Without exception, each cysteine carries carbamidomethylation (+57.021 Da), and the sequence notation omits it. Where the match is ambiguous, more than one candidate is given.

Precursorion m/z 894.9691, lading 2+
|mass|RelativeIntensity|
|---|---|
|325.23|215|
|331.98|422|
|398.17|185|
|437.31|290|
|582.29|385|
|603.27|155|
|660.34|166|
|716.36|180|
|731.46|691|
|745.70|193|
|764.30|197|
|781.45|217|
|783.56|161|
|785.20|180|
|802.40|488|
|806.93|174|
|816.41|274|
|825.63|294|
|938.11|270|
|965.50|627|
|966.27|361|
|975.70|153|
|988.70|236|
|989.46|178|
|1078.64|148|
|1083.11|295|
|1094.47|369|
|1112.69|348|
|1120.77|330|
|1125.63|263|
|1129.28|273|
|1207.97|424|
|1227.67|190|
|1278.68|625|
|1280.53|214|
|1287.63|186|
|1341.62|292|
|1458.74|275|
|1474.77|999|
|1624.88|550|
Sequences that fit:
#1 WGAPVAELYAALTDPSK (confidence 99%)
Modifications: none; Formula: C83H125N19O25; Monoisotopic mass: 1787.9094 Da; Precursor mass error: +8.0 ppm; Observed mass: 1787.924 Da; Order taken from the database: W1-A3, P4-V5, L12-D14, P15-K17
Ion assignments: {"660.34": "y6", "731.46": "y7", "802.40": "y8", "965.50": "y9", "1078.64": "y10", "1278.68": "y12", "1474.77": "y14", "582.29": "b6", "1458.74": "b14", "1624.88": "b16-H2O"}

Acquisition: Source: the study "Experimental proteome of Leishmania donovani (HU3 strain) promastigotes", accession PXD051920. The sample is from Leishmania donovani. The sample: strain: HU3; material: promastigote cells; time: mid-logarithmic growth phase; medium: RPMI with 10% fetal bovine serum and hemin. The peptides result from digestion with trypsin. The experiment used LTQ Orbitrap Velos as its mass spectrometer. Expect fragment mass errors of up to 0.5 m/z.